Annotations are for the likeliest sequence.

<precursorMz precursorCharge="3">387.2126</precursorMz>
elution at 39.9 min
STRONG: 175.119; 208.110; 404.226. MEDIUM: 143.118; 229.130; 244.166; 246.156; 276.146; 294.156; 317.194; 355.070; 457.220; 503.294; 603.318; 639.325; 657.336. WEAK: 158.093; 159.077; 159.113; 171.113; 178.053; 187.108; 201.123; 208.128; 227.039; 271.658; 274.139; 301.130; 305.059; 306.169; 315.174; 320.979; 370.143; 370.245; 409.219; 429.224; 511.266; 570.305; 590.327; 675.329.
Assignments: 175.119 is y1 +R, 246.156 is y2 +A, 317.194 is y3 +A, 404.226 is y4 +S, 503.294 is y5 +V, 590.327 is y6 +S, 294.156 is b3 +GVH, 457.220 is b4 +Y, 570.305 is b5 +I, 657.336 is b6 +S, 158.093 is y1-NH3, 229.130 is y2-NH3, 276.146 is b3-H2O, 639.325 is b6-H2O, 429.224 is a4, 159.077 is SA internal, 159.113 is SV-CO internal, 187.108 is SV internal, 201.123 is IS internal, 274.139 is SVS internal, 301.130 is HY internal
First choice: GVHYISVSAAR (confident, 99%)
Modifications: none | Molecular formula: C51H82N16O15 | Calculated monoisotopic mass: 1158.6146 Da | Precursor mass error: +1.2 ppm | Backbone bonds with an ion: 8 of 10 | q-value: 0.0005 | Organism: Mus musculus | Precursor neutral mass: 1158.616 Da

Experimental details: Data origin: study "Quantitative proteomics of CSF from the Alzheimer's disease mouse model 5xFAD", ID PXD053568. The sample was taken from Mus musculus. Sample conditions: material: cerebrospinal fluid. Proteolytic enzyme: trypsin. These are HCD spectra acquired on Q Exactive HF.